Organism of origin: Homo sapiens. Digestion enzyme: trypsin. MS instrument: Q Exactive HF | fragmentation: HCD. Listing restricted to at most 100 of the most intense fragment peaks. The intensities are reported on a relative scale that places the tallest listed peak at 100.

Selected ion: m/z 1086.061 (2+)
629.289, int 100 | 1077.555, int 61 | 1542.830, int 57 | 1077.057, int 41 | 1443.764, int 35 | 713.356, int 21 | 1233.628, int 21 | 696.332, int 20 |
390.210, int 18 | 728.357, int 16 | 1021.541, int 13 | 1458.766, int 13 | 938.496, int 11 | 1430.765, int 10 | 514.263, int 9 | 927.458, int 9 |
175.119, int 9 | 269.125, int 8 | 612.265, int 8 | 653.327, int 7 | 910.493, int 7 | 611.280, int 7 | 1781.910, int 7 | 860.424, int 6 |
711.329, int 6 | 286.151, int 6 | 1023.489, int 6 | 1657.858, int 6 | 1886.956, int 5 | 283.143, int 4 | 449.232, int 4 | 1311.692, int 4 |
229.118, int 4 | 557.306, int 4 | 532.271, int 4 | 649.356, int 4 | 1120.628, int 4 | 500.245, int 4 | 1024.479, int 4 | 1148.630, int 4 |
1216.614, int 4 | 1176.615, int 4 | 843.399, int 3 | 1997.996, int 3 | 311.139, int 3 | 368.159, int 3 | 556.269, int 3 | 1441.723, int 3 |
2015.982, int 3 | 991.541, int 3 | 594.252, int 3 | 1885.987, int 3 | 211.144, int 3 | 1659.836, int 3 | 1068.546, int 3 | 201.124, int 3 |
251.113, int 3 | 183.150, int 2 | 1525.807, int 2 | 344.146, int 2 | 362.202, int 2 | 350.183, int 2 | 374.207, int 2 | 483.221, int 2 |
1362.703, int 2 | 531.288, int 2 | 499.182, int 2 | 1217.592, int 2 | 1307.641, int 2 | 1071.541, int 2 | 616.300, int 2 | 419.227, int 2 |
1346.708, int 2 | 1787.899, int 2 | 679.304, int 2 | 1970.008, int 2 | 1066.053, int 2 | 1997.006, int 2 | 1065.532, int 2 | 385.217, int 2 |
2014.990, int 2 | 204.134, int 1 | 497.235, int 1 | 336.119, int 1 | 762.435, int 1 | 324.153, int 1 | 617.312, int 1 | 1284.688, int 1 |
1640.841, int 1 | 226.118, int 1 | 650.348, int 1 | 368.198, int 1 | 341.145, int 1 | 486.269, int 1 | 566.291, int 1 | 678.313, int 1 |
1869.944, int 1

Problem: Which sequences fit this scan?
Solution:
1. ERVEDVPIPIYFPPESQR (99%)

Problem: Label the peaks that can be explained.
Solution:
y1 175.119
y3 390.210
y5 616.300
y6 713.356
y7 860.424
y8 1023.489
y10 1233.628
y10++ 617.312
y11 1346.708
y12 1443.764
y13 1542.830
y14 1657.858
y16 1885.987
y17++ 1021.541
b2 286.151
b3 385.217
b4 514.263
b5 629.289
b6 728.357
b8 938.496
b10 1148.630
b11 1311.692
b12 1458.766
b15 1781.910
b17 1997.006
y6-NH3 696.332
y7-NH3 843.399
y13-NH3 1525.807
y14-NH3 1640.841
b2-NH3 269.125
b4-NH3 497.235
b5-H2O 611.280
b5-NH3 612.265
b6-NH3 711.329
b12-NH3 1441.723
a4 486.269
a8 910.493
a12 1430.765
precursor-H2O++ 1077.057
precursor-NH3++ 1077.555
int. PI-CO 183.150
int. VE-CO 201.124
int. PI 211.144
int. VE 229.118
int. YF-CO 283.143
int. YF 311.139
int. PPE 324.153
int. VED 344.146
int. PIY 374.207
int. RVED 500.245
b17 M+1 1997.996

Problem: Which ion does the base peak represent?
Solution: That's b5 at m/z 629.289, in other words the first 5 residues (ERVED), charge 1+.